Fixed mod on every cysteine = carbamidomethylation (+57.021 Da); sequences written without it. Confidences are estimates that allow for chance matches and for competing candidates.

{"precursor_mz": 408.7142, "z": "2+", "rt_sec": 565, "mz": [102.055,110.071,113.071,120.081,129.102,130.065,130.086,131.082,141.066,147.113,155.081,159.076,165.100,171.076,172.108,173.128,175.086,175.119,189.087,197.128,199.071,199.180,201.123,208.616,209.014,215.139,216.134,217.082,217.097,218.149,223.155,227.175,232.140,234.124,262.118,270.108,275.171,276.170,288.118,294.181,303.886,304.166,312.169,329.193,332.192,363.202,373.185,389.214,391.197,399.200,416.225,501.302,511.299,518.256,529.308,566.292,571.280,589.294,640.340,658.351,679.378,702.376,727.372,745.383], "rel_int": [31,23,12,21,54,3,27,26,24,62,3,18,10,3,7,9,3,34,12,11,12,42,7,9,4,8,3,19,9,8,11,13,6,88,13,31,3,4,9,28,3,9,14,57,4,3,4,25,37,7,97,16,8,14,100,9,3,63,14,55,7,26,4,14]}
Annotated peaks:
175.119  y(1) +R
232.140  y(2) +G
329.193  y(3) +P
416.225  y(4) +S
208.616  y(4)++
529.308  y(5) +L
658.351  y(6) +E
745.383  y(7) +S
159.076  b(2) +AS
288.118  b(3) +E
312.169  y(3)-NH3
399.200  y(4)-NH3
511.299  y(5)-H2O
640.340  y(6)-H2O
727.372  y(7)-H2O
141.066  b(2)-H2O
270.108  b(3)-H2O
131.082  a(2)
155.081  internal PG
173.128  internal LS-CO
189.087  internal SE-CO
199.071  internal SE-H2O
201.123  internal LS
217.082  internal SE
102.055  imm E
ID: ASELSPGR (99%)
Molecular formula: C33H57N11O13
Precursor mass error: +0.1 ppm
Intensity explained: 47%
From protein: FAD synthase (FLAD1, Q8NFF5)
Position in protein: 102-109
Species: Homo sapiens
Order not shown by the fragments: none

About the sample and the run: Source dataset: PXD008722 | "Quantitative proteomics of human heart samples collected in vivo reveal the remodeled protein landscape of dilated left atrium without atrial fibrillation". The sample derives from Homo sapiens. Conditions of this sample: material: right atrium biopsy; clinical group: mitral valve regurgitation; fraction: 9. Digestion protease: trypsin. Recorded with HCD fragmentation (instrument: Q Exactive).